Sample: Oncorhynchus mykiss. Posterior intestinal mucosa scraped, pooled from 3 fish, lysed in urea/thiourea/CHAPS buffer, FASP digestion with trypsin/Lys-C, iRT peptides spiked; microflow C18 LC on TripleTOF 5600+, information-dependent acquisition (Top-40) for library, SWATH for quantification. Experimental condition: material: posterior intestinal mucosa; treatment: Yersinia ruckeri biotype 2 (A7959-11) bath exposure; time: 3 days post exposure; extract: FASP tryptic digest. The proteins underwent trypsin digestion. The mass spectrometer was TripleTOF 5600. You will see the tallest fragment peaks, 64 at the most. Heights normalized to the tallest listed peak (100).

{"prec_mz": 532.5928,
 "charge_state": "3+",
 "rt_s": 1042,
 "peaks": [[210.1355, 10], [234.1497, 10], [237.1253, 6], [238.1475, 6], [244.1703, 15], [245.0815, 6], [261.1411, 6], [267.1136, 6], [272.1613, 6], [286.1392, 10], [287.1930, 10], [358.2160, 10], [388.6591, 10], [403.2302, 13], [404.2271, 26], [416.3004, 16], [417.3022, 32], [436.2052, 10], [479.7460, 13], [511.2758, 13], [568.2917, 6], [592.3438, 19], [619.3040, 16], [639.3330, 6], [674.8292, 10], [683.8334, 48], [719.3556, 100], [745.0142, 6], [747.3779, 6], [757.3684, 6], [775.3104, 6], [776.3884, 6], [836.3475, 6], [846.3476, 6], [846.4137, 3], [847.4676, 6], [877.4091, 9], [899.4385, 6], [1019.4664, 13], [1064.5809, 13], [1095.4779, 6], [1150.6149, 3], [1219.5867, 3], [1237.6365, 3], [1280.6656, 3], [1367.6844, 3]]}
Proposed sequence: SAAESEGSREPPPGPK
Estimated probability: 0.90
Could also be: none close
Chemical formula: C66H106N20O26 | Precursor error: -1.3 ppm | Matched intensity: 41% | Bonds covered: 6 of 15 | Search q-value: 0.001 | Residues whose order the peaks leave open: S1-A2, S5-E6, G7-E10, P11-G14, P15-K16
Peak assignments: {"y_2": 244.17, "y_10 2+": 511.28, "y_6": 592.34, "y_12 2+": 619.30, "y_13-H2O 2+": 674.83, "y_13 2+": 683.83, "y_14 2+": 719.36, "y_12-H2O": 1219.59, "y_12": 1237.64}